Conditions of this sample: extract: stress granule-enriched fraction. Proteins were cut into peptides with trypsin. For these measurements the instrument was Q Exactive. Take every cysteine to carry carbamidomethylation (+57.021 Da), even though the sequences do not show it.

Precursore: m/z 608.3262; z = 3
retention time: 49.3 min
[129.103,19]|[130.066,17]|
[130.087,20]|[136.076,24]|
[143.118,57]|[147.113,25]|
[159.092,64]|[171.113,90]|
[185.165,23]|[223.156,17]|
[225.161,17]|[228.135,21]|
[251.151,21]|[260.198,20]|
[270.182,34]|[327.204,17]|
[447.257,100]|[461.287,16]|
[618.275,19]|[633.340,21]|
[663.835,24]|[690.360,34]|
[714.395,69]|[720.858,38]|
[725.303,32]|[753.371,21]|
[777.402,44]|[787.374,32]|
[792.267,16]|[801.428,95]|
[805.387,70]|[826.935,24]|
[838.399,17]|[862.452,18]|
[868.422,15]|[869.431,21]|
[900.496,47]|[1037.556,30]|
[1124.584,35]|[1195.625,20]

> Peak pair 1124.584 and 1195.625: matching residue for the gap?
The residue mass of alanine (A) is 71.037, which matches the gap of 71.041.

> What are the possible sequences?
- VAVLNMASHVSPGGGWLK: almost certain, 99%

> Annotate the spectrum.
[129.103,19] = y1-H2O|[130.066,17] = ?|
[130.087,20] = y1-NH3|[136.076,24] = ?|
[143.118,57] = a2|[147.113,25] = y1|
[159.092,64] = immonium W|[171.113,90] = b2|
[185.165,23] = ?|[223.156,17] = ?|
[225.161,17] = ?|[228.135,21] = LN internal|
[251.151,21] = ?|[260.198,20] = y2|
[270.182,34] = b3|[327.204,17] = VLN internal|
[447.257,100] = ?|[461.287,16] = ?|
[618.275,19] = ?|[633.340,21] = ?|
[663.835,24] = y13++|[690.360,34] = ?|
[714.395,69] = y7|[720.858,38] = y14++|
[725.303,32] = ?|[753.371,21] = ?|
[777.402,44] = y15++|[787.374,32] = ?|
[792.267,16] = ?|[801.428,95] = y8|
[805.387,70] = ?|[826.935,24] = y16++|
[838.399,17] = ?|[862.452,18] = y17++|
[868.422,15] = ?|[869.431,21] = ?|
[900.496,47] = y9|[1037.556,30] = y10|
[1124.584,35] = y11|[1195.625,20] = y12

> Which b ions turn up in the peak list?
b2 and b3.